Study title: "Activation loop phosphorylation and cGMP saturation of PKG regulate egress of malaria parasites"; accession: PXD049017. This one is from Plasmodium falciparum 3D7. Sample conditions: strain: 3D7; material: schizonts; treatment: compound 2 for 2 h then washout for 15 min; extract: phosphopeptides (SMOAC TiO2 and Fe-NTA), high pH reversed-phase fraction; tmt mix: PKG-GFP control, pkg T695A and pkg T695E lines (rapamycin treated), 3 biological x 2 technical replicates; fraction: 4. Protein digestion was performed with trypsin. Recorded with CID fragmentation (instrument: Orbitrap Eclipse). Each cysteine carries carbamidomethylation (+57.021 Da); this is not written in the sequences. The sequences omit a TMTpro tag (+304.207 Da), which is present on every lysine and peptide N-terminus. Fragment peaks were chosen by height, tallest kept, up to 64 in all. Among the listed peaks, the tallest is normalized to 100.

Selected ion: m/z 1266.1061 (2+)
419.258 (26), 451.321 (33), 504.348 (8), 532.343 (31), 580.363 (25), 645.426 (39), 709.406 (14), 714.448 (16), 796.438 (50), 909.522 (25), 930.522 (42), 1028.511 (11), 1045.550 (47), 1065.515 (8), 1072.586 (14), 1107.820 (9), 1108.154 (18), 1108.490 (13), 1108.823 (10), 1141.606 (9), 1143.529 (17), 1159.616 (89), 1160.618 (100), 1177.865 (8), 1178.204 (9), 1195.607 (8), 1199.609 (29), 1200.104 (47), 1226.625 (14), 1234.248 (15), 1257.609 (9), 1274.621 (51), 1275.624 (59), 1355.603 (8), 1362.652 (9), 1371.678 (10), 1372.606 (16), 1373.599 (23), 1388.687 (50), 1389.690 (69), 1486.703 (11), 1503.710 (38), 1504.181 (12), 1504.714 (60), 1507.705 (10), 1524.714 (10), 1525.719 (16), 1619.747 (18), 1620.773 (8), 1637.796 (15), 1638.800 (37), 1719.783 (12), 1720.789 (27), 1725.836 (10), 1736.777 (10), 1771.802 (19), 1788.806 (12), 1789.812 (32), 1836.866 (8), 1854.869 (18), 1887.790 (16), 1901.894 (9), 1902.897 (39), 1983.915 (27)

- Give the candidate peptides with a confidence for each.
  NIIS(ph)TDDNDSYLSEEK
Certainty: probable

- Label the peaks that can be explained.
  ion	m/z
y1+	451.321
y2+	580.363
y3+	709.406
y4+	796.438
y5+	909.522
y6+	1072.586
y7+	1159.616
y9+	1388.687
y10+	1503.710
y12+	1719.783
b1+	419.258
b2+	532.343
b3+	645.426
b7+	1143.529
b9+	1372.606
y7-H2O+	1141.606
y13-H3PO4+	1788.806
y14-H3PO4+	1901.894
b4-H3PO4+	714.448
b6-H3PO4+	930.522
b7-H3PO4+	1045.550
b11-H3PO4+	1524.714
b12-H3PO4+	1637.796
a2+	504.348
y7+ 13C	1160.618
b9+ 13C	1373.599
y9+ 13C	1389.690
y10+ 13C	1504.714
b11-H3PO4+ 13C	1525.719